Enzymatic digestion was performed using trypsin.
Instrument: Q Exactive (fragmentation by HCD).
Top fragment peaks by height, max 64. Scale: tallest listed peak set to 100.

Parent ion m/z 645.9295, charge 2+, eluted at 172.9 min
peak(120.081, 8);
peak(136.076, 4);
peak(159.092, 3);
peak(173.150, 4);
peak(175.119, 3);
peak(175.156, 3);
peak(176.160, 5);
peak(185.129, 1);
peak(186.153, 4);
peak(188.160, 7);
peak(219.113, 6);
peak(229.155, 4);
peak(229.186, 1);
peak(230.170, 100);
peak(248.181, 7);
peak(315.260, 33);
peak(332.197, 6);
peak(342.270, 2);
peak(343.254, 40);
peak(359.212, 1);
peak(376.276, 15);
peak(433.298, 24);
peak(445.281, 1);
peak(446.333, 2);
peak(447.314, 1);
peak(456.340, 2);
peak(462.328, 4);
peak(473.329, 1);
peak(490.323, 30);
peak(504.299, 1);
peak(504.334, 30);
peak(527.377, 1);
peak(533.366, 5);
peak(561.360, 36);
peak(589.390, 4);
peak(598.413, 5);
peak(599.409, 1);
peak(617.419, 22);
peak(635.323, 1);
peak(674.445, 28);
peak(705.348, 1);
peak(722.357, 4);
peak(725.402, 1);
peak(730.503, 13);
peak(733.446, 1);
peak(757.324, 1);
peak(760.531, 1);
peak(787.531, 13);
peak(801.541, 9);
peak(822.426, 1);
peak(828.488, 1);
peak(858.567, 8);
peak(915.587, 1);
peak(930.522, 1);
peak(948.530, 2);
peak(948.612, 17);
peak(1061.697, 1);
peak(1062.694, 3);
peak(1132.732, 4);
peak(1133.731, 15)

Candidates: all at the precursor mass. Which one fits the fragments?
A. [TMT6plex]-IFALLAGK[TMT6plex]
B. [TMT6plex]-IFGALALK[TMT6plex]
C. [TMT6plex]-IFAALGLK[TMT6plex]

A, sequence [TMT6plex]-IFALLAGK[TMT6plex].

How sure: 99%
Peaks accounted for: F immonium = 120.08, internal AL = 185.13, internal FA = 219.11, intact tag = 230.17, a1 = 315.26, internal FAL = 332.20, b1 = 343.25, y1 = 376.28, y2 = 433.30, internal FALL = 445.28, a2 = 462.33, b2 = 490.32, y3 = 504.33, a3 = 533.37, b3 = 561.36, y4-H2O = 599.41, y4 = 617.42, b4 = 674.45, y5 = 730.50, b5 = 787.53, y6 = 801.54, b6 = 858.57, b7 = 915.59, y7 = 948.61